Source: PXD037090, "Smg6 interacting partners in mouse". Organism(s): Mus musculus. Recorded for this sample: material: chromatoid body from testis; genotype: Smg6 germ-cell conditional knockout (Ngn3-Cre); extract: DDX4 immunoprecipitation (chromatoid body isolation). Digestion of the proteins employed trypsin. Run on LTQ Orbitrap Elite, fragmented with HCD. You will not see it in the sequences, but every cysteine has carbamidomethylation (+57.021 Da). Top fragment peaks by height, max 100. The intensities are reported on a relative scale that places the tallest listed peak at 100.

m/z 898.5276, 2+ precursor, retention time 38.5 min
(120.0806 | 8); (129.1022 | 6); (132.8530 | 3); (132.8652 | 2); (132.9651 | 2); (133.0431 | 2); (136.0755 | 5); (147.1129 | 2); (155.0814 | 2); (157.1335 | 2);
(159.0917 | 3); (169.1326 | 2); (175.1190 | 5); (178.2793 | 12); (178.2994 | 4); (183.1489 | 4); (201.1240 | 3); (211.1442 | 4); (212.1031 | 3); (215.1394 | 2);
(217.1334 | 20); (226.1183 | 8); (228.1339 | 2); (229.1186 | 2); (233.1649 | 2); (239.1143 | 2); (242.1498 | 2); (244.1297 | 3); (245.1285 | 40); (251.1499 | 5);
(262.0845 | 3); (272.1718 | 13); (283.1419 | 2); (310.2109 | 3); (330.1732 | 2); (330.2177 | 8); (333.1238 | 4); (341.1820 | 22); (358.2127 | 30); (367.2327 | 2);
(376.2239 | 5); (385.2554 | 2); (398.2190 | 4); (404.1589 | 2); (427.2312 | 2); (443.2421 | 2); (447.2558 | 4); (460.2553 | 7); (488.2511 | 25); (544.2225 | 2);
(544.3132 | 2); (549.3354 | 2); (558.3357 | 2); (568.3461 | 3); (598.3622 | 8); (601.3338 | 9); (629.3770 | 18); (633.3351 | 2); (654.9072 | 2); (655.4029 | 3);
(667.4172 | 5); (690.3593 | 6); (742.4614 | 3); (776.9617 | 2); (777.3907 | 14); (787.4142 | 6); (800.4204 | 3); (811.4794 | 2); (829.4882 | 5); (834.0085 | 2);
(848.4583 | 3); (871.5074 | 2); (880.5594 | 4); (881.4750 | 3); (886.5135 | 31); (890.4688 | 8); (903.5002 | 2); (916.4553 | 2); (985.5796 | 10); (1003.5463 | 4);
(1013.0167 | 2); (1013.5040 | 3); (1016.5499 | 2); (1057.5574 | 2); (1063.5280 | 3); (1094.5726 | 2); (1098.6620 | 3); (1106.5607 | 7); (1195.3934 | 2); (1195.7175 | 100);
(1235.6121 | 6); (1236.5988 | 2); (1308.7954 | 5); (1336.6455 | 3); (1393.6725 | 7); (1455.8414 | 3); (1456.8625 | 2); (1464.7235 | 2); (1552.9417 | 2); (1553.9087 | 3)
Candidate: (carb)-SLPFLPLVGSLPFLPR
Chance of being right: 90%
Modifications: carbamylation on the N-terminus
Monoisotopic mass: 1795.0396 Da
Precursor error: +0.6 ppm
Explained intensity: 65%
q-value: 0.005
Protein match: Steroid 17-alpha-hydroxylase/17,20 lyase (Cyp17a1, P27786)
Peak assignments: y1 at 175.1190; y2 at 272.1718; y3 at 385.2554; y5 at 629.3770; y6 at 742.4614; y7 at 829.4882; y8 at 886.5135; y9 at 985.5796; y10 at 1098.6620; y11 at 1195.7175; y11++ at 598.3622; y12 at 1308.7954; y12++ at 654.9072; y14 at 1552.9417; y14++ at 776.9617; b2 at 244.1297; b3 at 341.1820; b4 at 488.2511; b5 at 601.3338; b7 at 811.4794; b2-H2O at 226.1183; a4 at 460.2553; int LP-CO at 183.1489; int SL at 201.1240; int LP at 211.1442; int PF-CO at 217.1334; int PF at 245.1285; int PLV at 310.2109; int LPF at 358.2127; int PLVG at 367.2327; int PFLPL at 568.3461; int PFLPLV at 667.4172; imm. F at 120.0806; y12++ isotope at 655.4029